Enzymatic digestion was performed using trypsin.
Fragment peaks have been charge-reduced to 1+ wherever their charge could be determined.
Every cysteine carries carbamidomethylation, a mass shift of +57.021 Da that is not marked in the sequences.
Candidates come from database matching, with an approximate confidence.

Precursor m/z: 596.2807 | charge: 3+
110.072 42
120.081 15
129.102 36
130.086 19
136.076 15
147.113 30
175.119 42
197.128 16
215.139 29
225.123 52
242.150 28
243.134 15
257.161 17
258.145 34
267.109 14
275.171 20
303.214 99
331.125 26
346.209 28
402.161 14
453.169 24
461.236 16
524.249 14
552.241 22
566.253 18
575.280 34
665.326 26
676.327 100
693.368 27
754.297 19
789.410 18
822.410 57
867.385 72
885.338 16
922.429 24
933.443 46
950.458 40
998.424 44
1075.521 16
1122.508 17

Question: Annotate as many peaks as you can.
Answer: {"y1": 147.11, "y2": 275.17, "y3": 346.21, "y4": 461.24, "y5": 575.28, "y6": 676.33, "y7": 789.41, "y10": 1122.51, "b5": 566.25, "b6": 665.33, "b8": 867.39, "b9": 998.42, "y1-H2O": 129.10, "y1-NH3": 130.09, "y2-H2O": 257.16, "y2-NH3": 258.15, "int(IT-H2O)": 197.13, "int(IT)": 215.14, "int(EH)": 267.11, "int(TND)": 331.13, "int(TNDA)": 402.16, "int(GEEH)": 453.17, "H immonium": 110.07}

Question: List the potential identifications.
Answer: IGEEHVSDMITNDAQK
Certainty: very strong

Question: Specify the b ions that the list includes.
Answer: b5, b6, b8 and b9.